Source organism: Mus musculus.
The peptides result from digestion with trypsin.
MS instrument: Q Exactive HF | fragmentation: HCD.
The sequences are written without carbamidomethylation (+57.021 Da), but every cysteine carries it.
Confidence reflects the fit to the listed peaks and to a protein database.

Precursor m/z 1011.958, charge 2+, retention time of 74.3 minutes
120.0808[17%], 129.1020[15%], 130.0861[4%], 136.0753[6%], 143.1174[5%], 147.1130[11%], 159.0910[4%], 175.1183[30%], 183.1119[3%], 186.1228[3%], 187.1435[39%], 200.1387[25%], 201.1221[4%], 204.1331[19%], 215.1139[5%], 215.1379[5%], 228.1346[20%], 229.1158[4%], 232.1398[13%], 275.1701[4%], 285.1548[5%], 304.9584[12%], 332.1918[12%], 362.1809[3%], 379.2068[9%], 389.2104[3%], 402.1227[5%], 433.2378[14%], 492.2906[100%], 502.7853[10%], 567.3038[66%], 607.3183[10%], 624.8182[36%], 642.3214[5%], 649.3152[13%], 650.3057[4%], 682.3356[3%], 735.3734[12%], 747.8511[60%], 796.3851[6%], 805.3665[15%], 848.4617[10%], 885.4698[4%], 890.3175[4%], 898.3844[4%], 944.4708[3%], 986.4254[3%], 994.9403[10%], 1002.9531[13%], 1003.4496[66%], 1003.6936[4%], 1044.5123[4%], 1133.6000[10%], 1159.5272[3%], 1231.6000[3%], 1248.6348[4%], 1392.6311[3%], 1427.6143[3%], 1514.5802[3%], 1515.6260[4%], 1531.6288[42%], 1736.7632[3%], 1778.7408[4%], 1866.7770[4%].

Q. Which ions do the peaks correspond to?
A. 120.0808 F immonium; 175.1183 y1; 200.1387 a2; 201.1221 int DL-CO; 215.1139 y2-NH3; 228.1346 b2; 229.1158 int DL; 232.1398 y2; 285.1548 b3; 362.1809 y3-NH3; 379.2068 y3; 492.2906 y4; 502.7853 y8++; 567.3038 y9++; 607.3183 y5; 624.8182 y10++; 682.3356 y11++; 735.3734 y6; 747.8511 y12++; 805.3665 y13++; 848.4617 y7; 890.3175 b8; 1002.9531 prec-H2O++; 1003.4496 prec-NH3++; 1133.6000 y9; 1231.6000 y10-NH3; 1248.6348 y10; 1531.6288 b13; 1778.7408 y15-NH3

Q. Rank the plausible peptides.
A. NLGEDMDDERLQDLFGR 99%

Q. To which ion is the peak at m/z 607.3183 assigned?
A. m/z 607.3183 is y5: the last 5 residues (DLFGR), charge 1+.

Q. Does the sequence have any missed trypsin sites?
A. 1 (after R10).

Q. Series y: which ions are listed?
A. y1, y2, y3, y4, y5, y6, y7, y8, y9, y10, y11, y12 and y13.

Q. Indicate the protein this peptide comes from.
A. Polyadenylate-binding protein (Pabpc6, Q9D4E6), residues 197 to 213.